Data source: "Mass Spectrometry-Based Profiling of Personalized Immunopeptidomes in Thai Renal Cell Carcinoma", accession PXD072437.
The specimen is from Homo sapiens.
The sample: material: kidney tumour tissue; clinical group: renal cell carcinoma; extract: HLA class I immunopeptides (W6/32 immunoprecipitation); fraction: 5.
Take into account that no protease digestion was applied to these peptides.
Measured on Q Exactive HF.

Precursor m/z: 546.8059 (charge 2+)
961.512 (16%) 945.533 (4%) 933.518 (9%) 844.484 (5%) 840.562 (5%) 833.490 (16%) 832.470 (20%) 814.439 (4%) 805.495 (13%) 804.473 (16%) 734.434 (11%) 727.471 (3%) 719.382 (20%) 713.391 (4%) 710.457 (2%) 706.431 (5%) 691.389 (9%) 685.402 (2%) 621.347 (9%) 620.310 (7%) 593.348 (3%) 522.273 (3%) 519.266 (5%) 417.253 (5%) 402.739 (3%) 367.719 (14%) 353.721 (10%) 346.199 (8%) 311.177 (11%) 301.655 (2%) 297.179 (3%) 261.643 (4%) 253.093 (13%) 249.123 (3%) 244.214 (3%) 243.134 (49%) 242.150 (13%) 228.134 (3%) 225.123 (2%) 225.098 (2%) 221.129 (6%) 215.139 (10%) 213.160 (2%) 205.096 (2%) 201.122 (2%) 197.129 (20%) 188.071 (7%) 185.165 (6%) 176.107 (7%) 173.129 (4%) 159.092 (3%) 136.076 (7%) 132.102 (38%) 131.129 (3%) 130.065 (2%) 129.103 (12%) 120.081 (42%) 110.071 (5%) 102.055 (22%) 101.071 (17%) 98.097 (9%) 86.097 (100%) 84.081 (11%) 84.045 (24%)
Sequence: FTNRTVLEL
Confidence: 99%
Modifications: none
Elemental formula: C49H81N13O15
Calculated mass: 1091.5975 Da
Precursor error: -0.2 ppm
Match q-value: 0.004
Protein: Protein-lysine N-methyltransferase EEF2KMT (EEF2KMT, Q96G04)
Species: Homo sapiens
Measured neutral mass: 1091.597 Da
Residues whose order the peaks leave open: N3-R4
Assigned peaks:
m/z 132.102: y(1)
m/z 844.484: y(7)
m/z 945.533: y(8)
m/z 249.123: b(2)
m/z 519.266: b(4)
m/z 620.310: b(5)
m/z 719.382: b(6)
m/z 832.470: b(7)
m/z 961.512: b(8)
m/z 243.134: y(2)-H2O
m/z 301.655: b(5)-H2O++
m/z 221.129: a(2)
m/z 691.389: a(6)
m/z 804.473: a(7)
m/z 933.518: a(8)
m/z 173.129: internal-TV-CO
m/z 185.165: internal-VL-CO
m/z 201.122: internal-TV
m/z 213.160: internal-VL
m/z 84.045: E-H2O immonium
m/z 86.097: L/I immonium
m/z 102.055: E immonium
m/z 120.081: F immonium